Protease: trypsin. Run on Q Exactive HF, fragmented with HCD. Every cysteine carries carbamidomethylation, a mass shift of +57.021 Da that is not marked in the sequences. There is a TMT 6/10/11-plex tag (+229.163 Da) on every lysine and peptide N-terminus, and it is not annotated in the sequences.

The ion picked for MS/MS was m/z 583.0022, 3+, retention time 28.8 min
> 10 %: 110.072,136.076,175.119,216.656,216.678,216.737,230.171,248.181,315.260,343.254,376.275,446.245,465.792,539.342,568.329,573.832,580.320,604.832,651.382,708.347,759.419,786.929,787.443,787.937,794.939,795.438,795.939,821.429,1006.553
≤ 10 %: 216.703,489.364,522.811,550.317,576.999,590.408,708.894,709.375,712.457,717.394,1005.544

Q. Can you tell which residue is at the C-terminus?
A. K = lysine.

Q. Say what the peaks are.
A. [(376.275, "y_1"), (539.342, "y_2"), (651.382, "y_6(2+)"), (708.894, "y_7(2+)"), (446.245, "b_2"), (604.832, "b_6(2+)"), (576.999, "precursor-18(3+)"), (136.076, "Imm-Y"), (230.171, "whole tag")]

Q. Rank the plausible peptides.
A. TDFKEEYK (prob. 99%)

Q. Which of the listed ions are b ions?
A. b2 and b6.

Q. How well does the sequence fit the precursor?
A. +2.2 ppm, based on a calculated m/z of 583.0009.

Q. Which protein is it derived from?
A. Protein piccolo (Pclo, Q9JKS6), residues 138 to 145.

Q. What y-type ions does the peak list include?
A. y1, y2, y6 and y7.